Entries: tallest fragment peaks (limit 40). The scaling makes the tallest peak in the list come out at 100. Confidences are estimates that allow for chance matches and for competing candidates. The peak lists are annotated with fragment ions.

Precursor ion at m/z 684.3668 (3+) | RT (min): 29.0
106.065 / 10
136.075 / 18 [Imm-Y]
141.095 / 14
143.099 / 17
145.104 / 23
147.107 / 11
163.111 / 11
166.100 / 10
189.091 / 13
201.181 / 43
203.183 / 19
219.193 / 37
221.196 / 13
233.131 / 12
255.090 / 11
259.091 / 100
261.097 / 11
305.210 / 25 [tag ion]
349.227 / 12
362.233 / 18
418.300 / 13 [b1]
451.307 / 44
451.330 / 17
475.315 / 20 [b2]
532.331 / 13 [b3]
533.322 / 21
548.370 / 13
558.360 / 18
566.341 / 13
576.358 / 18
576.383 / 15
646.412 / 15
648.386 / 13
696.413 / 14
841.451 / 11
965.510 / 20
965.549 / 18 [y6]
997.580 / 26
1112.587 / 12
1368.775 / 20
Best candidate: (itraq8)-IGGLM(ox)MYGVPNM(ox)K(itraq8), probability 25%; else (itraq8)-IGGLMM(ox)YGVPNM(ox)K(itraq8), probability 15%; else (itraq8)-IGGLM(ox)M(ox)YGVPNMK(itraq8), probability 10%

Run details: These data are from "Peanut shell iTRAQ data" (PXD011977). Sample origin: Arachis hypogaea. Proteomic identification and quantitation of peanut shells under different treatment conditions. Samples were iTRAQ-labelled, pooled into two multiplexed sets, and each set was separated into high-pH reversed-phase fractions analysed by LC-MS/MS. Sample conditions: run type: fraction series; material: shell; extract: high-pH reversed-phase peptide fraction; itraq channels: mixed treatment conditions. Enzyme: trypsin. Recorded on TripleTOF 5600.